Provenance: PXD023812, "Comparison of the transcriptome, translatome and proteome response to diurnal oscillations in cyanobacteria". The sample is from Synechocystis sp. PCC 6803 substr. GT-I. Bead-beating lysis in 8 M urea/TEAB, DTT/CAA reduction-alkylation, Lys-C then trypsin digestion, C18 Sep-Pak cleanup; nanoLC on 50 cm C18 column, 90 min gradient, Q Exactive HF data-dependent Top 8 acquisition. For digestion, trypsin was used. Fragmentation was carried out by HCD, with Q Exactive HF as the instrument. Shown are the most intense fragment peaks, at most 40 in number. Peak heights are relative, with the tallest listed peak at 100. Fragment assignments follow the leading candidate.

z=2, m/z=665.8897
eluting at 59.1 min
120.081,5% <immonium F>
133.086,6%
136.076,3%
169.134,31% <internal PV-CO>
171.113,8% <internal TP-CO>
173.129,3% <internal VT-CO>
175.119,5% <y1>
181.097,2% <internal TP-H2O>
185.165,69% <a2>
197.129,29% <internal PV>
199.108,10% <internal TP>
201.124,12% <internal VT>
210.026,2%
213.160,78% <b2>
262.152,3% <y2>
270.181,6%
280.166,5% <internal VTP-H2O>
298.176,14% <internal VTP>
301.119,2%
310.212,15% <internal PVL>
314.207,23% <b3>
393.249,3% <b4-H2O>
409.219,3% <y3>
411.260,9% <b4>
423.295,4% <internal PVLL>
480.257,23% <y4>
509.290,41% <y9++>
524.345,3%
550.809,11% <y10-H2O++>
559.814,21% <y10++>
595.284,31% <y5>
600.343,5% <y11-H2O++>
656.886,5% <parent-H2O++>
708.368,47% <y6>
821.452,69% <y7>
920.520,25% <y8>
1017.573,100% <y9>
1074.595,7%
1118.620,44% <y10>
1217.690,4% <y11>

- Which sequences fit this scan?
  #1 IVTPVLLDAFSR (very high)

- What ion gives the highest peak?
  m/z 1017.573 corresponds to y9, i.e. the last 9 residues (PVLLDAFSR), charge 1+.